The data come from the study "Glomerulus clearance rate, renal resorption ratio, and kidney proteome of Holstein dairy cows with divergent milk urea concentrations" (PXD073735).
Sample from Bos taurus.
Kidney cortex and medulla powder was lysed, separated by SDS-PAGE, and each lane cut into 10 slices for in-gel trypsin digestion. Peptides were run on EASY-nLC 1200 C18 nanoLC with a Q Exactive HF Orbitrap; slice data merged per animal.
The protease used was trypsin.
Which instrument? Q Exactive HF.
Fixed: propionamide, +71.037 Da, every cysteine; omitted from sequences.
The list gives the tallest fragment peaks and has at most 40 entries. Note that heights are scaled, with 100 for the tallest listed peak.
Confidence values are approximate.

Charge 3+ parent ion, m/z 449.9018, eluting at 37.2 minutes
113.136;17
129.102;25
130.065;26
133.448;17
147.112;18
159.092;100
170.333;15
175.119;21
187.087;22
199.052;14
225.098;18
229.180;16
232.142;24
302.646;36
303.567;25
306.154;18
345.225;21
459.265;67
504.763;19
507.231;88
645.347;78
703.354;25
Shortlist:
1) SHPGAGPVWNLGR: near certain
Calculated mass: 1346.6844 Da | Explained intensity: 67% | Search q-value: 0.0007 | From protein: Methylmalonyl-CoA epimerase, mitochondrial (MCEE, Q2KIZ3) | Protein positions: 34-46 | Organism: Bos taurus | Observed mass: 1346.684 Da | Order taken from the database: S1-H2, P3-G6
Explained peaks:
113.136;17 ?
129.102;25 ?
130.065;26 ?
133.448;17 ?
147.112;18 ?
159.092;100 Imm-W
170.333;15 ?
175.119;21 y1
187.087;22 ?
199.052;14 ?
225.098;18 b2
229.180;16 ?
232.142;24 y2
302.646;36 b7++
303.567;25 ?
306.154;18 ?
345.225;21 y3
459.265;67 y4
504.763;19 ?
507.231;88 b6
645.347;78 y5
703.354;25 b8